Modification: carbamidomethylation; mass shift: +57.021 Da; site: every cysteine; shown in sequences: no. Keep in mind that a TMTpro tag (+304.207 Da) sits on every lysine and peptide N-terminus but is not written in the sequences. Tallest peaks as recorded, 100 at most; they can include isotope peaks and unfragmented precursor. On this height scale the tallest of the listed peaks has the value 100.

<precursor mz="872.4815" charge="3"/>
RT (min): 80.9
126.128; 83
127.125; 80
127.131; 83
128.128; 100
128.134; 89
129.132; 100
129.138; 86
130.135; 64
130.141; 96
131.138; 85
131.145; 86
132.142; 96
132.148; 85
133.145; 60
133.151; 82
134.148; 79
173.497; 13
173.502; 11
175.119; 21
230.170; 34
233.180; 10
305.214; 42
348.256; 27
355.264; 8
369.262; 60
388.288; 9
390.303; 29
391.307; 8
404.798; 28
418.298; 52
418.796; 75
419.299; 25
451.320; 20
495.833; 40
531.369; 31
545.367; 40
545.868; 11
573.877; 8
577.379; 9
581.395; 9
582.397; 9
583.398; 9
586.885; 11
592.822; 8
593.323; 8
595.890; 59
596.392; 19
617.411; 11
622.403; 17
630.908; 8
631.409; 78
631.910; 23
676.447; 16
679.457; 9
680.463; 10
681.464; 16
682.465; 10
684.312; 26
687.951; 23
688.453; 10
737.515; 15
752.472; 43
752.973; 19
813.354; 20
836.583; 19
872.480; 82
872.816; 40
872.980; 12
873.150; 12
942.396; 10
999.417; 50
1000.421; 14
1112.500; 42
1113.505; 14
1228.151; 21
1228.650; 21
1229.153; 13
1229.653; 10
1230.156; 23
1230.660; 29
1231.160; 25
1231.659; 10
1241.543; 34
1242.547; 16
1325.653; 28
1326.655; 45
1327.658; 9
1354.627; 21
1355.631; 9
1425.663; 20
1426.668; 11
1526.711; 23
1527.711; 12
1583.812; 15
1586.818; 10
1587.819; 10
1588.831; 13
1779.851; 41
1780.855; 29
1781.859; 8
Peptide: KVPGVTAIELGEETCTFR
Reliability: 0.99
Precursor mass error: -2.3 ppm; Explained intensity: 78%; Backbone bonds with an ion: 13 of 17; Order not fixed by the main ion series: P3-G4, T14-F17
Peak assignments: 128.128 tag reporter, 129.132 tag reporter, 130.141 tag reporter, 132.142 tag reporter, 128.134 tag reporter, 131.145 tag reporter, 129.138 tag reporter, 131.138 tag reporter, 132.148 tag reporter, 126.128 tag reporter, 127.131 tag reporter, 133.151 tag reporter, 872.480 prec(3+), 127.125 tag reporter, 134.148 tag reporter, 631.409 b(7)(2+), 418.796 b(2)(2+), 130.135 tag reporter, 133.145 tag reporter, 369.262 b(1)(2+), 595.890 b(6)(2+), 999.417 y(8), 752.472 b(9)(2+), 305.214 tag ion, 1112.500 y(9), 1779.851 y(16), 545.367 b(5)(2+), 872.816 prec(3+) iso1, 495.833 b(4)(2+), 1241.543 y(10), 1780.855 y(16) iso1, 684.312 y(5), 419.299 b(2)(2+) iso1, 687.951 b(8)(2+), 1526.711 y(13), 631.910 b(7)(2+) iso1, 1354.627 y(11), 175.119 y(1), 1425.663 y(12), 813.354 y(6), 596.392 b(6)(2+) iso1, 836.583 b(2), 752.973 b(9)(2+) iso1, 622.403 b(7)-H2O(2+), 1242.547 y(10) iso1, 737.515 b(1), 1113.505 y(9) iso1, 1000.421 y(8) iso1, 1527.711 y(13) iso1, 873.150 prec(3+) iso2, 586.885 b(6)-H2O(2+), 1426.668 y(12) iso1, 545.868 b(5)(2+) iso1, 688.453 b(8)(2+) iso1, 942.396 y(7), 1355.631 y(11) iso1, 1781.859 y(16) iso2

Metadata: Species of origin: Rattus norvegicus. Sample details: material: whole brain. The enzyme used for digestion was trypsin. Which instrument and fragmentation? Orbitrap Fusion and HCD.